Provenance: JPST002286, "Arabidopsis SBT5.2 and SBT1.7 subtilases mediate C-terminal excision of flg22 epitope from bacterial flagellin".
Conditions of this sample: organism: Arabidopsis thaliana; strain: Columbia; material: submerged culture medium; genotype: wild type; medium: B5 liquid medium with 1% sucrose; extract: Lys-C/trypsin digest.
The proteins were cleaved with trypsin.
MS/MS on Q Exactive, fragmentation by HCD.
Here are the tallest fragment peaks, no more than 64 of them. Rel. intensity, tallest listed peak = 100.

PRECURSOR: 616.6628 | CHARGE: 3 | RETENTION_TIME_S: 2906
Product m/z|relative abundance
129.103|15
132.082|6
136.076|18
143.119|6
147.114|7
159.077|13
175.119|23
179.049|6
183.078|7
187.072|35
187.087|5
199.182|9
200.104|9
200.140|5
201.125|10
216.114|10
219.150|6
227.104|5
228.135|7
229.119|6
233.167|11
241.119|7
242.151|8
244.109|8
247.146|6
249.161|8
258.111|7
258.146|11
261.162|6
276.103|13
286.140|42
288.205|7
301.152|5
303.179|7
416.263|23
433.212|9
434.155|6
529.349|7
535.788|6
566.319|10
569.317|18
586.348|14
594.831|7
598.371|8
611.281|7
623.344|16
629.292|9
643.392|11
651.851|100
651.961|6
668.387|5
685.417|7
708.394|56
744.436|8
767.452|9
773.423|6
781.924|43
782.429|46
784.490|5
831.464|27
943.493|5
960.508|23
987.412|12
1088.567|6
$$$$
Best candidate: DAVFLGGGPSYVVPTGRR - near certain
Mods: none; Mass error: -1.3 ppm; Residues the ladder does not order: D1-A2, P9-Y11, P14-R17
Peaks accounted for: 651.85 y13^2; 708.39 y14^2; 782.43 y15^2 M+1; 781.92 y15^2; 286.14 b3; 187.07 b2; 831.46 y16^2; 175.12 y1; 569.32 y5-NH3; 136.08 imm Y; 623.34 y12^2; 586.35 y5; 159.08 a2; 233.17 FL-CO internal; 258.15 a3; 566.32 y10^2; 433.21 b4; 767.45 y7-NH3; 594.83 y11^2; 228.14 LGG internal; 685.42 y6; 773.42 y15-NH3^2; 219.15 VF-CO internal; 261.16 FL internal; 247.15 VF internal; 668.39 y6-NH3; 784.49 y7